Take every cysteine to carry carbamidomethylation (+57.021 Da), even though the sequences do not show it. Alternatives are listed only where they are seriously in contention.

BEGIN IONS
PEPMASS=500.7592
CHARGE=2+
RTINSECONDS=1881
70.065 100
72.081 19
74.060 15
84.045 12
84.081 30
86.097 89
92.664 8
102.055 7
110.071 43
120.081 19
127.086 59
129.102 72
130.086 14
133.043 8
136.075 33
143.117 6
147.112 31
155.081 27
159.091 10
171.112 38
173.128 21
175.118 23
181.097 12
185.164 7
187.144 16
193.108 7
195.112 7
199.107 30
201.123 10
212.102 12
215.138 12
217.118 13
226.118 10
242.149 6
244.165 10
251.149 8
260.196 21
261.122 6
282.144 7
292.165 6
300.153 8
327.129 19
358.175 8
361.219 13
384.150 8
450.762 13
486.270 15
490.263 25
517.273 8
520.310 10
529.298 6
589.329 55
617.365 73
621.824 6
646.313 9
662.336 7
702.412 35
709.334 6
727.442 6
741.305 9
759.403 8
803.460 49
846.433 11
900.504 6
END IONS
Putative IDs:
* GPGGDPPYKI, 98%
Modified residues: none
Precursor error: +1.3 ppm
Backbone bonds with an ion: 5 of 9
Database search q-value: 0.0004
Protein match: Mucin-5B (MUC5B, Q9HC84)
Position in protein: 977-986
Species: Homo sapiens
Specificity: one end was not made by the enzyme
Fragment ions: {"P immonium": 70.065, "K-NH3 immonium": 84.081, "L/I immonium": 86.097, "a2": 127.086, "Y immonium": 136.075, "b2": 155.081, "b3": 212.102, "y2": 260.196, "internal PGGD": 327.129, "internal PPY": 358.175, "b5": 384.150, "internal PPYK": 486.270, "y4": 520.310, "y5": 617.365, "y8": 846.433}

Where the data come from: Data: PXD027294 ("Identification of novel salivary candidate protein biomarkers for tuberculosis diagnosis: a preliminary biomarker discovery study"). organism=Homo sapiens. Conditions of this sample: material: saliva. Proteolysis was carried out with trypsin. Instrument used: Q Exactive. Fragmentation used: HCD.